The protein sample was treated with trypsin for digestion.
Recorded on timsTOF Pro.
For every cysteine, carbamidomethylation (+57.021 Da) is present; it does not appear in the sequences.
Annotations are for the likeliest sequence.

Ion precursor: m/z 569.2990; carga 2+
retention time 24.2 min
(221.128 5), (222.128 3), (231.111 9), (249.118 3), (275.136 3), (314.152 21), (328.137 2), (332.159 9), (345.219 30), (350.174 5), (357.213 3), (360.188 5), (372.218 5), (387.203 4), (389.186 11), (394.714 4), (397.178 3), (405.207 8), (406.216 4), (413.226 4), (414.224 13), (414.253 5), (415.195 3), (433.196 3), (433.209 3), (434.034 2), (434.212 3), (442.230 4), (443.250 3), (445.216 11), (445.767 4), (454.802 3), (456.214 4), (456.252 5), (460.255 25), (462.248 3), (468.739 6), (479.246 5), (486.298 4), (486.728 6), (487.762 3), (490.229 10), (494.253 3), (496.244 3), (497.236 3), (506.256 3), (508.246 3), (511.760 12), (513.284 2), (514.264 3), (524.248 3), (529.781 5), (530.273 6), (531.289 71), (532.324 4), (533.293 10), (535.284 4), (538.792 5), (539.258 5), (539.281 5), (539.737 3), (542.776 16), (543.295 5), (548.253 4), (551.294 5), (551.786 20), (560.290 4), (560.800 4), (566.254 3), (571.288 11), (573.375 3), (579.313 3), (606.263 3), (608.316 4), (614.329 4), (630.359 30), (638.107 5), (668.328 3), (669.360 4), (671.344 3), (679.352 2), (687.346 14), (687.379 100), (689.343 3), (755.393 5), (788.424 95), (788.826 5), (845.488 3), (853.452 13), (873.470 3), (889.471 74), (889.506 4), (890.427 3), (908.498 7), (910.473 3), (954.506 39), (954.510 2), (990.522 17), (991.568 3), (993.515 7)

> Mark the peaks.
{"y(3) +GIR": 345.219, "y(4) +N(deam)": 460.255, "y(5) +A": 531.289, "y(6) +V": 630.359, "y(7) +G": 687.379, "y(8) +T": 788.424, "y(8)++": 394.714, "y(9) +T": 889.471, "y(10) +T": 990.522, "b(3) +FTT": 350.174, "b(5) +TG": 508.246, "y(5)-NH3": 514.264, "b(2)-H2O": 231.111, "b(3)-H2O": 332.159, "b(4)-H2O": 433.209, "b(5)-H2O": 490.229, "a(2)": 221.128, "precursor-H2O++": 560.290}

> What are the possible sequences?
FTTTGVAN(deam)GIR
Est. probability: 0.99